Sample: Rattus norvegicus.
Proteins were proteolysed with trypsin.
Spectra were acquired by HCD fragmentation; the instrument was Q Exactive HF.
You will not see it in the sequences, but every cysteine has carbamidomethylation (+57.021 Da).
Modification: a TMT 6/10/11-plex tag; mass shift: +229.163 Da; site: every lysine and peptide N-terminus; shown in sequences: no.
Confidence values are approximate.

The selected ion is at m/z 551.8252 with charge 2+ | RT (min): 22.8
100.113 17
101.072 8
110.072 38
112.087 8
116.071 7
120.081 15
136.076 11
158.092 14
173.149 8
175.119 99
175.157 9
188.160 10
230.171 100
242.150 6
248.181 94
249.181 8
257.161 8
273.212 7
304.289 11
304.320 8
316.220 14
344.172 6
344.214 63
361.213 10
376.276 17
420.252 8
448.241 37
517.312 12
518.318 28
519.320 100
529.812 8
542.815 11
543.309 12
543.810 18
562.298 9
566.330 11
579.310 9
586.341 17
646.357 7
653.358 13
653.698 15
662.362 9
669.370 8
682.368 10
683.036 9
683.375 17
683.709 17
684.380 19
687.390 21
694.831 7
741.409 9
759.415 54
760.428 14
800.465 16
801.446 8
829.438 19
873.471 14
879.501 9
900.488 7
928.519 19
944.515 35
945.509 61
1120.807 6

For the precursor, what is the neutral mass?
1101.636 Da, i.e. (m/z − 1.00728) × 2.

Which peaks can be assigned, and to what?
mz,ion
230.171,tag ion
175.119,y1
344.214,b1
687.390,b4
586.341,b3
316.220,a1
158.092,y1-NH3
517.312,y4
543.309,precursor-NH3^2
542.815,precursor-H2O^2
112.087,imm R-NH3
101.072,imm Q
646.357,y5

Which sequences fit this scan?
1. NLETLQR (confident)

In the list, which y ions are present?
y1, y4 and y5.

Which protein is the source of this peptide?
DNA 3'-5' helicase (Wrn, A0ABK0KWG5), residues 329 to 335.